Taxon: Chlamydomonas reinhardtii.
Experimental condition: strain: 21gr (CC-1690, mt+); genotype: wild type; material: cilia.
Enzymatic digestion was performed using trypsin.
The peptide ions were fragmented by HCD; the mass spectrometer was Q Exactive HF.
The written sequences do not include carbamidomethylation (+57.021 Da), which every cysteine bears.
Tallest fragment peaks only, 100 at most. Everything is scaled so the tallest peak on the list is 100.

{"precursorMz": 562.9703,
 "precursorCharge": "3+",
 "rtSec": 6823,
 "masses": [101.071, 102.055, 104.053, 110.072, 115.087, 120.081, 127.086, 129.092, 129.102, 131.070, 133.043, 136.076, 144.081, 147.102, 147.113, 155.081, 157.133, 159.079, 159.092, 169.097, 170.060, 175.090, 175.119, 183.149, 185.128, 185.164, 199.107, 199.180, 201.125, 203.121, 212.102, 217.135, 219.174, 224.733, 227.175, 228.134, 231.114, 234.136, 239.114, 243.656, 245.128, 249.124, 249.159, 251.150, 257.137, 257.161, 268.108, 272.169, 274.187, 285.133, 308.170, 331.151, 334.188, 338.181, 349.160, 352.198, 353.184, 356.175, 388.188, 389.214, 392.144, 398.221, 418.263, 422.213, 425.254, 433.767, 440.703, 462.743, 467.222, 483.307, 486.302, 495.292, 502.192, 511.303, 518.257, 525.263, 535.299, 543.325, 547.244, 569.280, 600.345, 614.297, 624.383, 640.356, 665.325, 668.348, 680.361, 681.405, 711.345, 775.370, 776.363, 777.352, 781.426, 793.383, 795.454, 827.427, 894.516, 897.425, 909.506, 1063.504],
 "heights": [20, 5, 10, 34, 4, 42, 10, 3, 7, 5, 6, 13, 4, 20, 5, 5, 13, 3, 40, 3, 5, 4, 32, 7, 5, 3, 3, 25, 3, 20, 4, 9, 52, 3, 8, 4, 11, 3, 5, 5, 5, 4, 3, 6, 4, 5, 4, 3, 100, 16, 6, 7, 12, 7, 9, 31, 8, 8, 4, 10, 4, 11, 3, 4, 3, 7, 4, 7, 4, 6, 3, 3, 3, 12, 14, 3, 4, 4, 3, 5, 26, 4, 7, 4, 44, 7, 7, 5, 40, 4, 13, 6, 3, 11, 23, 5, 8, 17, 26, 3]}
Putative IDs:
* LLFHIGNVQFEDVR (confident, 99%)
PTMs: none; Backbone bonds with an ion: 11 of 13; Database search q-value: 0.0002; Order not fixed by the main ion series: F3-H4
Peak labels: 101.071 imm. Q, 102.055 imm. E, 110.072 imm. H, 120.081 imm. F, 175.119 y1, 199.180 a2, 227.175 b2, 257.161 y2-NH3, 274.187 y2, 308.170 HIG internal, 388.188 y6-H2O^2, 389.214 y3, 392.144 FED internal, 398.221 LFH internal, 422.213 HIGN internal, 483.307 a4, 511.303 b4, 518.257 y4, 624.383 b5, 665.325 y5, 681.405 b6, 775.370 y6-H2O, 776.363 y6-NH3, 793.383 y6, 795.454 b7, 894.516 b8